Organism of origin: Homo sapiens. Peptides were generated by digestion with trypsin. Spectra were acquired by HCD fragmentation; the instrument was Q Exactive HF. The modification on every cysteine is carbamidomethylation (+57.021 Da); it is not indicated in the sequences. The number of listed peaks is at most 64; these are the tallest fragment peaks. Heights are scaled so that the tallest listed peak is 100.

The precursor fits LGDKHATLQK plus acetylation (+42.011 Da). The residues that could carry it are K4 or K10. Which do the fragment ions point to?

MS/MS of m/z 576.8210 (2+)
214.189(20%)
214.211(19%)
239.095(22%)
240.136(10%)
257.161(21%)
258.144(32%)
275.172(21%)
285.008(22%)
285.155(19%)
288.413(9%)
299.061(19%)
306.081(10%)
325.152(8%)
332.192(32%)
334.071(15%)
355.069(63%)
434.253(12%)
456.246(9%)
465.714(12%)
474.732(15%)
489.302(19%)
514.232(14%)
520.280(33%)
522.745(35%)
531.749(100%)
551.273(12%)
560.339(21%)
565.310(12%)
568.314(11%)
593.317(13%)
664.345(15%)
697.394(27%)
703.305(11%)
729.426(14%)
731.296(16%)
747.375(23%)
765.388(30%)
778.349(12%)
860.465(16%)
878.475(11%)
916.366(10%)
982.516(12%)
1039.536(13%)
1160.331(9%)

Fits K4, not K10: y2 at 275.172, y6 at 697.394 and b7 at 765.388. Position of the modification: K4. Written out: LGDK(ac)HATLQK.

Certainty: 0.99
Peak labels: {"y2-H2O": 257.16, "a3": 258.14, "y2": 275.17, "y7++": 434.25, "b4": 456.25, "y4": 489.30, "y9++": 520.28, "y5": 560.34, "prec-NH3++": 568.31, "b6": 664.35, "y6": 697.39, "b7-H2O": 747.38, "b7": 765.39, "b8-H2O": 860.47, "b8": 878.48, "y8": 982.52, "y9": 1039.54}